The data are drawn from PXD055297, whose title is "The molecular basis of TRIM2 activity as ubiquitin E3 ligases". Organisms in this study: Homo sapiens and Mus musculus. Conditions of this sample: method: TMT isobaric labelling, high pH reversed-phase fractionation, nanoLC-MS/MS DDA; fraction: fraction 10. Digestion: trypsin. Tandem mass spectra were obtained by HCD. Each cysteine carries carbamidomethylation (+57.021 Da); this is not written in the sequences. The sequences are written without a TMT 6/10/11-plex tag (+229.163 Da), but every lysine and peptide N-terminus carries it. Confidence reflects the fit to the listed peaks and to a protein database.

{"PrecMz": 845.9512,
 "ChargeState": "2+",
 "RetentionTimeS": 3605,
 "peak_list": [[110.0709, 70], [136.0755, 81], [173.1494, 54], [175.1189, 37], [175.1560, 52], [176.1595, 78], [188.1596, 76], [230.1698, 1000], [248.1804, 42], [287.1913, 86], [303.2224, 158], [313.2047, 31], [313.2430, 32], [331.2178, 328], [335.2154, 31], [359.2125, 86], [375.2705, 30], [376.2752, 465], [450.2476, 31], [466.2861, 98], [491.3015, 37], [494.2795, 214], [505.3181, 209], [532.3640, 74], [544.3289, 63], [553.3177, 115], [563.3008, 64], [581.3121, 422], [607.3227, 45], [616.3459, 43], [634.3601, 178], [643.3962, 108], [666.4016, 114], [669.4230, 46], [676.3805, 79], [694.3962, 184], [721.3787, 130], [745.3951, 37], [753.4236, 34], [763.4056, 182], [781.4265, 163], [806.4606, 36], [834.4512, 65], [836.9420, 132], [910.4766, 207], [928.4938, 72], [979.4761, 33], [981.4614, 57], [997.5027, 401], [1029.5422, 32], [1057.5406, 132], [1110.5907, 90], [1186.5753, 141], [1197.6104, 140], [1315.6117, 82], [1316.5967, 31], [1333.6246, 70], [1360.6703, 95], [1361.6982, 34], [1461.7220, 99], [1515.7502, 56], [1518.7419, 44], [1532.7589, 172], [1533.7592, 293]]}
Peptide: TYSISFEEEK
Confidence: 99%
Error: +0.7 ppm
Intensity explained: 71%
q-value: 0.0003
Protein match: Transmembrane 9 superfamily member 2 (Tm9sf2, P58021)
Specificity: one end was not made by the enzyme
Residues the ladder does not order: none
Annotated peaks: [(136.0755, "imm(Y)"), (230.1698, "cleaved tag"), (303.2224, "a1+"), (331.2178, "b1+"), (376.2752, "y1+"), (466.2861, "a2+"), (494.2795, "b2+"), (505.3181, "y2+"), (553.3177, "a3+"), (563.3008, "b3-H2O+"), (581.3121, "b3+"), (616.3459, "y3-H2O+"), (634.3601, "y3+"), (666.4016, "a4+"), (676.3805, "b4-H2O+"), (694.3962, "b4+"), (745.3951, "y4-H2O+"), (763.4056, "y4+"), (781.4265, "b5+"), (836.9420, "prec-H2O++"), (910.4766, "y5+"), (928.4938, "b6+"), (997.5027, "y6+"), (1029.5422, "a7+"), (1057.5406, "b7+"), (1110.5907, "y7+"), (1186.5753, "b8+"), (1197.6104, "y8+"), (1315.6117, "b9+"), (1360.6703, "y9+")]